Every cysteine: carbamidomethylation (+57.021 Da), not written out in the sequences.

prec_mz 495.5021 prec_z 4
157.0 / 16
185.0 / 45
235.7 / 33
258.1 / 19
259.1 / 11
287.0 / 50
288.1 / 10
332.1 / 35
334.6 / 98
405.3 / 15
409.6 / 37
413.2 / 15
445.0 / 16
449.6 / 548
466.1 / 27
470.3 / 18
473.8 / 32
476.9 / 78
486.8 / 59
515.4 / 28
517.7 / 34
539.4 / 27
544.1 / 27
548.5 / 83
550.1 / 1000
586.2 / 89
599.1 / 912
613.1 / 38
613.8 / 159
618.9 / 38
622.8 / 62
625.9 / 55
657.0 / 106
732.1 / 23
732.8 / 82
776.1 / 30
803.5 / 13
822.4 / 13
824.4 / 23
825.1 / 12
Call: LAFPSPFGHLSEGFSHSR(+6.02) (90%)
Mods: a heavy SILAC label on R18
Elemental formula: C85[13C]6H129N25O25
Cleavages seen: 5 of 17
Protein: Sequestosome-1 (SQSTM1, Q13501)
Protein positions: 166-183
Organism: Homo sapiens
Fragment assignments:
185.0  b2
332.1  b3
517.7  y14+++
550.1  y15+++
599.1  y16+++
613.1  b6
732.8  y13++
776.1  y14++
824.4  y15++

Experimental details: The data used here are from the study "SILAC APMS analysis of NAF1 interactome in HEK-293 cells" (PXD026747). The sample was sourced from Homo sapiens. Sample conditions: strain: Flp-In T-REx 293; material: cells; time: 3 h induction. Enzyme: trypsin. Instrument: LTQ Orbitrap Elite. Fragment masses are of low resolution, good to about 0.5 m/z.